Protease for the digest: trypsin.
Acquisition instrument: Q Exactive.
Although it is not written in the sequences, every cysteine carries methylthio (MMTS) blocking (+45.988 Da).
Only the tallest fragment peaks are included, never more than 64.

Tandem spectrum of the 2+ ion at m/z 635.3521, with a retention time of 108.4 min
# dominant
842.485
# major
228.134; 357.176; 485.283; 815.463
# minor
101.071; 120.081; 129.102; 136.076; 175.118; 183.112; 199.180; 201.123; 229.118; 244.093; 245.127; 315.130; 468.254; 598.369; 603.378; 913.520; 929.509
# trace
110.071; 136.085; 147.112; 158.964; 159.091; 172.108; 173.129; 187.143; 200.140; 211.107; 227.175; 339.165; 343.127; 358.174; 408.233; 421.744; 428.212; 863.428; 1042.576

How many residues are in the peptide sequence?
Number of residues: 11.

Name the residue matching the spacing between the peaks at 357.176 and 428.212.
The two peaks differ by 71.036; this matches alanine (A), residue mass 71.037.

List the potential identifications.
LDQAPFIPNVR (almost certain, 99%)

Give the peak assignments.
101.071 immonium Q
120.081 immonium F
175.118 y1
201.123 a2
211.107 b2-H2O
229.118 b2
244.093 int(DQ)
245.127 int(PF)
315.130 int(DQA)
339.165 b3-H2O
357.176 b3
421.744 y7++
428.212 b4
468.254 y4-NH3
485.283 y4
598.369 y5
842.485 y7
913.520 y8

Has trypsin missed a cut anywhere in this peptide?
No.